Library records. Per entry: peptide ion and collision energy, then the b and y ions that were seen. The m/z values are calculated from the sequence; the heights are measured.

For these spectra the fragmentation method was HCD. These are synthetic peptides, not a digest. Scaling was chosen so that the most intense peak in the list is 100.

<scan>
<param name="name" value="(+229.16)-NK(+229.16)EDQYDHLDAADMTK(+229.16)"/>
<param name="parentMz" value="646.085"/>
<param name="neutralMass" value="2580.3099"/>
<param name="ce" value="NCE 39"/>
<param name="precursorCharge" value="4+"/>
<MZ>351.239 376.276 415.760 473.274 477.323 496.921 534.616 537.303 572.958 596.637 608.364 618.835 620.316 658.658 676.348 723.391 744.878 794.428 801.420 858.933 865.465 980.492 987.484 1093.576 1351.689</MZ>
<rel>1 18 5 25 26 26 3 14 58 9 21 9 3 9 100 19 13 10 1 3 7 9 2 1 1</rel>
<ann>"b2^2+" "y1" "b3^2+" "b4^2+" "y2" "b8^3+" "b9^3+" "b5^2+" "b10^3+" "b11^3+" "y3" "b6^2+" "b12^3+" "b13^3+" "b7^2+" "y4" "b8^2+" "y5" "b9^2+" "b10^2+" "y6" "y7" "b13^2+" "y8" "b7"</ann>
</scan>

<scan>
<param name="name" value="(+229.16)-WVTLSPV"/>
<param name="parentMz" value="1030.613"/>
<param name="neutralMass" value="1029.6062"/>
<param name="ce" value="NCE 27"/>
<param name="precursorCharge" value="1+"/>
<MZ>215.139 416.250 515.318 616.366 729.450 816.482 913.534</MZ>
<rel>3 16 25 25 48 100 2</rel>
<ann>"y2" "b1" "b2" "b3" "b4" "b5" "b6"</ann>
</scan>

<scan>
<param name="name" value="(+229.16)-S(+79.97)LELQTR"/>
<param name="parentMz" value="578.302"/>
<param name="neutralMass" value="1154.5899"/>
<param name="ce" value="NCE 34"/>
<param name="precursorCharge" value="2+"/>
<MZ>175.119 276.167 397.169 404.225 510.253 517.309 639.295 646.352 752.379 759.436 880.438</MZ>
<rel>100 27 41 22 3 84 36 18 15 30 9</rel>
<ann>"y1" "y2" "b1" "y3" "b2" "y4" "b3" "y5" "b4" "y6" "b5"</ann>
</scan>

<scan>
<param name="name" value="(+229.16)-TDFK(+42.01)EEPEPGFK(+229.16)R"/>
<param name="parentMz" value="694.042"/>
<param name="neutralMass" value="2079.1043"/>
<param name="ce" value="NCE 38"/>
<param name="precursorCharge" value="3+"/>
<MZ>175.119 266.692 331.218 382.213 417.263 446.245 446.734 530.311 532.377 593.313 594.832 744.406 763.419 817.941 833.519 875.454 892.461 953.504 1021.504 1059.615 1188.657 1247.599 1317.700</MZ>
<rel>18 1 9 4 100 39 2 39 1 10 7 2 15 5 15 2 16 3 14 9 2 5 2</rel>
<ann>"y1" "y2^2+" "b1" "b4^2+" "y5^2+" "b2" "b5^2+" "y7^2+" "y2" "b3" "y8^2+" "y10^2+" "b4" "y11^2+" "y5" "y12^2+" "b5" "b12^2+" "b6" "y7" "y8" "b8" "y9"</ann>
</scan>

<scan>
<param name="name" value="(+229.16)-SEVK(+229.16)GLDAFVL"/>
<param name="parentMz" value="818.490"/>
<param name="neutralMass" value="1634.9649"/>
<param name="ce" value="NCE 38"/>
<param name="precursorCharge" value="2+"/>
<MZ>231.170 317.202 446.245 480.300 536.842 545.313 594.355 629.874 703.408 752.942 1187.704 1258.741</MZ>
<rel>6 5 9 5 7 3 100 43 34 9 2 1</rel>
<ann>"y2" "b1" "b2" "b5^2+" "b6^2+" "b3" "b7^2+" "b8^2+" "b9^2+" "b10^2+" "b7" "b8"</ann>
</scan>

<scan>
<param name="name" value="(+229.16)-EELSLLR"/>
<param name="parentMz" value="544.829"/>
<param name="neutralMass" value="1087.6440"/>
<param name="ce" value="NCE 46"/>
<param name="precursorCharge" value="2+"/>
<MZ>175.119 288.203 359.213 401.287 488.255 601.339 688.371 730.446 801.456</MZ>
<rel>100 10 32 5 82 53 77 13 8</rel>
<ann>"y1" "y2" "b1" "y3" "b2" "b3" "b4" "y6" "b5"</ann>
</scan>